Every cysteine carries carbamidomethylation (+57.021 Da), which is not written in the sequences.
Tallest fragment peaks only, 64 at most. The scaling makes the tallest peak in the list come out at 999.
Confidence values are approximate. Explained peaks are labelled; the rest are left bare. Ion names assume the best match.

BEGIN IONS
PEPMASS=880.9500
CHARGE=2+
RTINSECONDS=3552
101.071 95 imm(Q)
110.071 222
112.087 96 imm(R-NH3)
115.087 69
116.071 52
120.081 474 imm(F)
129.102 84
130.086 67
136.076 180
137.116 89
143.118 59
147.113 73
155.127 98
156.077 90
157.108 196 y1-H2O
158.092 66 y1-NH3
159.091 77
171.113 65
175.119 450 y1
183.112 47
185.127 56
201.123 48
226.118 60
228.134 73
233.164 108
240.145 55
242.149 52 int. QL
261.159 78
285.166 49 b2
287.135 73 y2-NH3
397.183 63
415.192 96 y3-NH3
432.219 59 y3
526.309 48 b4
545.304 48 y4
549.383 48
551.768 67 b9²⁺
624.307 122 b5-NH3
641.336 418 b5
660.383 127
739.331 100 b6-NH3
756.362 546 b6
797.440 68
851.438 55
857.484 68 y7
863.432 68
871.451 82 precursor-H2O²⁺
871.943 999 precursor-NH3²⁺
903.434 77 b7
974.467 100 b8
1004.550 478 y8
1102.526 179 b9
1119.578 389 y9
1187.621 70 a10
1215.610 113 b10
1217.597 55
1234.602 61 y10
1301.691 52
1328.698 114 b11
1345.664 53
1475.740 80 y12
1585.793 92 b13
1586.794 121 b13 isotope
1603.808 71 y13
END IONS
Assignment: RQLQDDFAQLLQER isolated at M+1
ID confidence: 90%
PTMs: none
Backbone bonds with an ion: 11 of 13
From protein: Leucine zipper putative tumor suppressor 2 (LZTS2, Q9BRK4)
Position in protein: 402-415
Precursor neutral mass: 1759.885 Da (M+1 peak)
Residues the ladder does not order: L3-Q4, Q12-E13

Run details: Sample: Homo sapiens. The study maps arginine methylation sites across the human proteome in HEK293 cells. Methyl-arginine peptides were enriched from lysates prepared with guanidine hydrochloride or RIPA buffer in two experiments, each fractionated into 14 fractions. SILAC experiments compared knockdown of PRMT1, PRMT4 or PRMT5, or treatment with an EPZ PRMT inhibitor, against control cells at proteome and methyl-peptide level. Sample conditions: strain: HEK293; material: cells; extract: total proteome; method: SILAC labelling; fraction: 07. Proteins were proteolysed with trypsin. The peptide ions were fragmented by HCD.